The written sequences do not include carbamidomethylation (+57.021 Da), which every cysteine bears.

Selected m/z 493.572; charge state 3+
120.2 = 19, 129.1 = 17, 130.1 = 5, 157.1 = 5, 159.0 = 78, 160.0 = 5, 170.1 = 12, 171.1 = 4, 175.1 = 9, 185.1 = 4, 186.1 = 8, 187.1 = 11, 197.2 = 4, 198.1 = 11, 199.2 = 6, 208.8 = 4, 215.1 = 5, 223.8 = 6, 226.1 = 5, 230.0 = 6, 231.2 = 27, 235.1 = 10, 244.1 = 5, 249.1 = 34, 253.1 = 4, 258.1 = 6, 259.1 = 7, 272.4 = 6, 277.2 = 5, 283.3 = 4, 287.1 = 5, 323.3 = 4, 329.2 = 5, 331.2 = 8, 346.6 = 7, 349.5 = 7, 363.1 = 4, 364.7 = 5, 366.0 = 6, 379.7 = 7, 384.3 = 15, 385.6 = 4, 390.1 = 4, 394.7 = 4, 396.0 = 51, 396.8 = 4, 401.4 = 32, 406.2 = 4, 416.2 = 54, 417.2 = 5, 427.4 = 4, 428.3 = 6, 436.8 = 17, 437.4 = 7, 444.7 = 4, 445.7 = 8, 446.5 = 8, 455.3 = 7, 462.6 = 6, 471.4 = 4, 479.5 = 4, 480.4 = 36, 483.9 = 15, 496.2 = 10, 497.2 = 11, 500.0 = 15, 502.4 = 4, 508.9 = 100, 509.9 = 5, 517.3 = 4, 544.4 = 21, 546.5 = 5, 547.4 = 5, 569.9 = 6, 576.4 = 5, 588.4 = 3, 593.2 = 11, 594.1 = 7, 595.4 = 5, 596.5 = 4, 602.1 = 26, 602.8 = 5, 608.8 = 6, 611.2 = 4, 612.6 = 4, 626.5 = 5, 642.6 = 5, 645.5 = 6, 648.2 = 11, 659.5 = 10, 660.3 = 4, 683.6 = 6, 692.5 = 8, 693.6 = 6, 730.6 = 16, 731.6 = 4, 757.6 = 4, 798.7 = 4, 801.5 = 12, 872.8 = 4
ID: EFWGSAAADKPGSR
Estimated probability: 0.99
PTMs: none
Theoretical neutral mass: 1477.6950 Da
Explained intensity: 46%
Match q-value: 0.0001
Identified fragments: y1 = 175.1; y4 = 416.2; y5 = 544.4; y6 = 659.5; y7 = 730.6; y8 = 801.5; y8++ = 401.4; y9++ = 436.8; y10++ = 480.4; y11++ = 508.9; y12++ = 602.1; b2 = 277.2; y11-H2O++ = 500.0; a2 = 249.1; immonium F = 120.2; immonium W = 159.0; y4 iso1 = 417.2; y7 iso1 = 731.6

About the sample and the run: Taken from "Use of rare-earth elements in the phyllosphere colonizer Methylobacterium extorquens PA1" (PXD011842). Organism(s): Methylorubrum extorquens PA1. Peptides were generated by digestion with trypsin. The peptide ions were fragmented by HCD; the mass spectrometer was Orbitrap Fusion. Fragment m/z values are accurate only to about 0.5.